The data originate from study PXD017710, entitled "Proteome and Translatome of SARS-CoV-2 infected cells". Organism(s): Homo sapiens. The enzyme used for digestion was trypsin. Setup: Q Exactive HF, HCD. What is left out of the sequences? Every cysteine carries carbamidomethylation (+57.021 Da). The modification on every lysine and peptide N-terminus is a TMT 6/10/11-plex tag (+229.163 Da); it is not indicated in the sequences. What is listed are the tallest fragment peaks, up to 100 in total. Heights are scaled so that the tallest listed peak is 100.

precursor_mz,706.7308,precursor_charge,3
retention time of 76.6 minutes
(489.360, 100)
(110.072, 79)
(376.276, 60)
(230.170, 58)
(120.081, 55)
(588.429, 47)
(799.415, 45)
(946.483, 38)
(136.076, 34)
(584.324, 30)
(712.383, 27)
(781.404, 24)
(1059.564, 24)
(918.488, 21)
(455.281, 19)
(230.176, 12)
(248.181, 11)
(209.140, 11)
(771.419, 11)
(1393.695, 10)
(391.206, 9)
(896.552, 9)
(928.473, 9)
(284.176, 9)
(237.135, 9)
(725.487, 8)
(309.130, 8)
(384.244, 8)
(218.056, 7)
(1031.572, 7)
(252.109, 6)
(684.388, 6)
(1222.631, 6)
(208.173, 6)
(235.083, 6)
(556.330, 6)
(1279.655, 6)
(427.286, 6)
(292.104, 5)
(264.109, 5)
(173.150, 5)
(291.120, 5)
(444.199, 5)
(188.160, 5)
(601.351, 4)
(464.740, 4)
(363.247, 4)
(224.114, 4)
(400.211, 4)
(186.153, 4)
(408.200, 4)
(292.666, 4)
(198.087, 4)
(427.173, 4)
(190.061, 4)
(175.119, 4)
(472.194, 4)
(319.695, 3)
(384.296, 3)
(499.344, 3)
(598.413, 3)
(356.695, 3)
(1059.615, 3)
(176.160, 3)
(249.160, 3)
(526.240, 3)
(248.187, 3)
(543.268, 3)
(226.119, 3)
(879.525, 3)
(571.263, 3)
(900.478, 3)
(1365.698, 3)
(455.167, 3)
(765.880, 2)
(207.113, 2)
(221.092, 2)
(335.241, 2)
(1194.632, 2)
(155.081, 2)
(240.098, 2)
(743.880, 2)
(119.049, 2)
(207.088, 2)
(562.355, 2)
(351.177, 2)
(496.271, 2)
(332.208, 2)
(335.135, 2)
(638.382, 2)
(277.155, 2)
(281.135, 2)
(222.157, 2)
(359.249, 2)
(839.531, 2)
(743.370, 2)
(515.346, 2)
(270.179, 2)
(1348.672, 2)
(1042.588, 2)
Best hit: PGAEQSFLYGNHVLK (confidence 99%)
Modified residues: only the fixed ones
Formula: C92[13C]8H154N22[15N]2O26
Precursor error: +1.4 ppm
Intensity explained: 81%
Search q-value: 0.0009
Organism: Homo sapiens
Measured neutral mass: 2117.171 Da
Annotation:
  110.072 H immonium
  120.081 F immonium
  136.076 Y immonium
  209.140 internal HV-28
  221.092 internal YG
  224.114 internal NH-28
  230.170 cleaved tag
  237.135 internal HV
  249.160 internal LY-28
  252.109 internal NH
  277.155 internal LY
  309.130 internal GNH
  335.135 internal YGN
  351.177 internal NHV
  359.249 y1-17
  363.247 y4^2
  376.276 y1
  384.244 b2
  408.200 internal GNHV
  427.286 a3
  455.281 b3
  472.194 internal YGNH
  489.360 y2
  556.330 a4
  584.324 b4
  588.429 y3
  684.388 a5
  712.383 b5
  725.487 y4
  765.880 b12^2
  771.419 a6
  781.404 b6-18
  799.415 b6
  839.531 y5
  879.525 y6-17
  896.552 y6
  918.488 a7
  928.473 b7-18
  946.483 b7
  1031.572 a8
  1042.588 y7-17
  1059.564 b8
  1059.615 y7
  1194.632 a9
  1222.631 b9
  1279.655 b10
  1365.698 a11
  1393.695 b11